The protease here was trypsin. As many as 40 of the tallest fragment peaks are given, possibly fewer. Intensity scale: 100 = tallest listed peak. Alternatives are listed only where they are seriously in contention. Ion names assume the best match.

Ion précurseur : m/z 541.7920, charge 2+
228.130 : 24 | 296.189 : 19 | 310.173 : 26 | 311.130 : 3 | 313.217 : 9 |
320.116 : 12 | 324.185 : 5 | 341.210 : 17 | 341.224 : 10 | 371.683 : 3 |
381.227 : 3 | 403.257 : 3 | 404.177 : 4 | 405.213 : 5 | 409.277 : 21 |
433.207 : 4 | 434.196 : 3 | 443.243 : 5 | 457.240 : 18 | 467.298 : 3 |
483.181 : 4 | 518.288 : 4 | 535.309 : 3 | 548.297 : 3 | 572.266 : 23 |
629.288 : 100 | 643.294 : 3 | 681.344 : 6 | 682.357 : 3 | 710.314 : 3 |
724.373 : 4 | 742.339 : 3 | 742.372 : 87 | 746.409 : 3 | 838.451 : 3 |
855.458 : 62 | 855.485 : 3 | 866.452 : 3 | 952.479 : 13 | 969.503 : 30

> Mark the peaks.
310.173  y2
457.240  y3
572.266  y4
629.288  y5
742.372  y6
371.683  y6++
855.458  y7
969.503  y8
228.130  b2
341.210  b3
724.373  y6-H2O
952.479  y8-NH3
324.185  b3-NH3
313.217  a3
433.207  internal-LGDF
483.181  internal-GDFY

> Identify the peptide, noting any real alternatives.
1) LNLLGDFYK, probability 0.99